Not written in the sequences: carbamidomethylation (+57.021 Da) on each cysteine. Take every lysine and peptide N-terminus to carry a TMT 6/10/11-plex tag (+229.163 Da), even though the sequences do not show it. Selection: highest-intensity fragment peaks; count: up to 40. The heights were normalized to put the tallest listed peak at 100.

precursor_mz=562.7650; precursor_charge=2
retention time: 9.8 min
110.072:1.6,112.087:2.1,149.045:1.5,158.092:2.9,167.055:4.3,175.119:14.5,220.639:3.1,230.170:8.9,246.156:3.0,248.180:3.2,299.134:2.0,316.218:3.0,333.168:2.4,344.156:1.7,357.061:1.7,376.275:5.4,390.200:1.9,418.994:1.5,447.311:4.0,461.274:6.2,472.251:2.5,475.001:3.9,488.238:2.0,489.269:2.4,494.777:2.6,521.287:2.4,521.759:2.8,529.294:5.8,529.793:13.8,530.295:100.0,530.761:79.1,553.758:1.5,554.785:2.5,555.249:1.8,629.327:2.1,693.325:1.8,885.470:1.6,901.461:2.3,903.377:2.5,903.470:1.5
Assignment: CVM(ox)GPCR
Probability: 0.90
Precursor mass error: +1.3 ppm
Matched intensity: 40%
Backbone bonds with an ion: 4 of 6
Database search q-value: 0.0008
Protein's organism: Oceanidesulfovibrio marinus
Observed mass: 1123.515 Da
Residues whose order the peaks leave open: M3-G4, P5-C6
Assigned peaks: 112.087 = imm(R-NH3); 158.092 = y1-NH3; 175.119 = y1; 230.170 = tag ion; 390.200 = b1; 461.274 = a2; 489.269 = b2; 530.761 = precursor-CH4SO++; 553.758 = precursor-H2O++; 629.327 = b4-CH4SO; 693.325 = b4

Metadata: Species: Oceanidesulfovibrio marinus. The digest was prepared with trypsin. Mass spectrometer Q Exactive Plus, fragmentation HCD.